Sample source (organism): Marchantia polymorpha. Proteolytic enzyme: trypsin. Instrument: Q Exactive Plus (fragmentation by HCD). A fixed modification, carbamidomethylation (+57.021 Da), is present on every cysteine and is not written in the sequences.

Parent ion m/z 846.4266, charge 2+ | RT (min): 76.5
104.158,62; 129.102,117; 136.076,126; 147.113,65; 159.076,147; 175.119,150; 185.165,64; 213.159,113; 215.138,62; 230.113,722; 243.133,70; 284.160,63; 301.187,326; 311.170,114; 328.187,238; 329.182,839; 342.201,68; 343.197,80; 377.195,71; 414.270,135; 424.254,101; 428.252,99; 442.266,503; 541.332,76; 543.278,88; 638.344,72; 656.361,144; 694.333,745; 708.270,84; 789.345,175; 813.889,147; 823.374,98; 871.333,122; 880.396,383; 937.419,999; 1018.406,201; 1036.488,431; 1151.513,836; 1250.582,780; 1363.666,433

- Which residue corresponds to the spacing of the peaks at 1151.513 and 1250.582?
  They sit 99.069 apart, and that matches valine (V) (residue mass 99.068).

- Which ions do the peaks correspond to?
  y9 (937.419); b4 (329.182); y11 (1151.513); y12 (1250.582); y6 (694.333); b3 (230.113); b5 (442.266); y13 (1363.666); y10 (1036.488); y8 (880.396); a4 (301.187); internal-IVD (328.187); y1 (175.119); b2 (159.076); b7 (656.361); a5 (414.270); imm(Y) (136.076); b4-18 (311.170); internal-VI (213.159); b5-18 (424.254); y7 (823.374); b6 (541.332); b7-18 (638.344); y3 (377.195); internal-VI-28 (185.165)

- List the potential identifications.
  SAAVIVDVGGEPGYAMR
Certainty: 0.99